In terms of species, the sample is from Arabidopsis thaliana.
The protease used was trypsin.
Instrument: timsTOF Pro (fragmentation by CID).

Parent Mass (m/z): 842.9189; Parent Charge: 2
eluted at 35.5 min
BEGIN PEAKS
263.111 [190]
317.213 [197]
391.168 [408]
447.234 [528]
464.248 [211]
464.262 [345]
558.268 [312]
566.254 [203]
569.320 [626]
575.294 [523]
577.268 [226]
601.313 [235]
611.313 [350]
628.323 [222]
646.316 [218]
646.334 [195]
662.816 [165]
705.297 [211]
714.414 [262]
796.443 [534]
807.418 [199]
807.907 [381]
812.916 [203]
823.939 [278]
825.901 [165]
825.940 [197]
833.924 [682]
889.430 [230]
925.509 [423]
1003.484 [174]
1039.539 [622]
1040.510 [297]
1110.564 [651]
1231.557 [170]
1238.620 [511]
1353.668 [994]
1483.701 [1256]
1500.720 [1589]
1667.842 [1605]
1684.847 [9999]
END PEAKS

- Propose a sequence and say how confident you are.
  ALFDQANENLDHVAK (confident, 99%)

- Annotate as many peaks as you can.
  1684.847: precursor
1500.720: y13
1483.701: y13-NH3
1353.668: y12
833.924: precursor-H2O(2+)
1110.564: y10
1039.539: y9
796.443: y7
447.234: b4
575.294: b5
1238.620: y11
558.268: b5-NH3
628.323: b6-H2O
646.316: b6
807.418: y14(2+)
317.213: y3
1231.557: b11

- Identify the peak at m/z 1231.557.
  Ion: b11. m/z: 1231.557. Corresponds to the first 11 residues (ALFDQANENLD), charge 1+.

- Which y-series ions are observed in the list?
  y3, y7, y9, y10, y11, y12, y13 and y14.